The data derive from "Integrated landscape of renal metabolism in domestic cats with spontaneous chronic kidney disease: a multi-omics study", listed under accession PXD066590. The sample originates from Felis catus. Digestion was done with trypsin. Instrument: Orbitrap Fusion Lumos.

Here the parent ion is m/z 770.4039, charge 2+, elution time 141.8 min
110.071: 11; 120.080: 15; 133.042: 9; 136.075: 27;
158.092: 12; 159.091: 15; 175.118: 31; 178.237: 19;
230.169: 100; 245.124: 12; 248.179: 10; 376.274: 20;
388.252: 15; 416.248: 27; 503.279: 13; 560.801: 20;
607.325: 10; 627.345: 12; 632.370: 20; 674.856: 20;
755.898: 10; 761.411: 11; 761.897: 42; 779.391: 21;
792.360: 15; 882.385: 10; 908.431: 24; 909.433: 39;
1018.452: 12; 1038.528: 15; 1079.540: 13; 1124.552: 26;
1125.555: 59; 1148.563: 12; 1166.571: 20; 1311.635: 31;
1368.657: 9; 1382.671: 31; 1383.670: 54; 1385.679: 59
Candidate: [TMT6plex]-WSFEELGSLSR - 99%
Modified residues: a TMT 6/10/11-plex tag on the N-terminus | Molecular formula: C67[13C]4H107N16[15N]O21 | Error: +0.0 ppm | Intensity explained: 37% | Neutral mass: 1538.793 Da | Residues whose order the peaks leave open: F3-E4, L6-S10
Ions assigned: imm F at 120.080 | y1-17 at 158.092 | imm W at 159.091 | y1 at 175.118 | whole tag at 230.169 | y2-17 at 245.124 | a1 at 388.252 | b1 at 416.248 | b2 at 503.279 | y6 at 632.370 | y7 at 761.411 | b4 at 779.391 | b5 at 908.431 | y10 at 1124.552